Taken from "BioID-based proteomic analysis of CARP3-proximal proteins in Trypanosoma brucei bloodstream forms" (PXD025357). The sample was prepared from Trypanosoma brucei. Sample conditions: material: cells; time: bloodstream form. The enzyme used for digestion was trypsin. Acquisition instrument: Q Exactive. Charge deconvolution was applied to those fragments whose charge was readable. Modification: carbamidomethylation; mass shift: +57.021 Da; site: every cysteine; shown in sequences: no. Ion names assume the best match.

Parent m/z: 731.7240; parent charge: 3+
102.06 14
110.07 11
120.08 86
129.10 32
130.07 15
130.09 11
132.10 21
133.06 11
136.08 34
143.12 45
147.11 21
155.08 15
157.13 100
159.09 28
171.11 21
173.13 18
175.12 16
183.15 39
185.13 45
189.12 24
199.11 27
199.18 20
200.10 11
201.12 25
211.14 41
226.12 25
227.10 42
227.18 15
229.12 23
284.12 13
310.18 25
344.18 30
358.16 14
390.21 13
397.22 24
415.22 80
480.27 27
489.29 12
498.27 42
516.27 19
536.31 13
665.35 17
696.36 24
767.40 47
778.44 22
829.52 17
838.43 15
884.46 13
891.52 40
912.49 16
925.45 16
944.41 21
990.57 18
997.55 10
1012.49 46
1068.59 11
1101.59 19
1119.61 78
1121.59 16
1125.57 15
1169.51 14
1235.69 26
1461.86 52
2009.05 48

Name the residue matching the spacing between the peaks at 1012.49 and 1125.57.
A gap of 113.08 fits leucine or isoleucine (L/I), residue mass 113.08.

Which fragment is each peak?
mz,ion
147.11,y1
310.18,y2
696.36,y6
767.40,y7
838.43,y8
925.45,y9
1012.49,y10
1125.57,y11
2009.05,y19
185.13,b2
1068.59,b10
129.10,y1-H2O
130.09,y1-NH3
157.13,a2
102.06,Imm-E
110.07,Imm-H
120.08,Imm-F
136.08,Imm-Y

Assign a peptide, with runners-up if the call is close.
1) AIFSNALHTLISSAASEGLYK | 0.99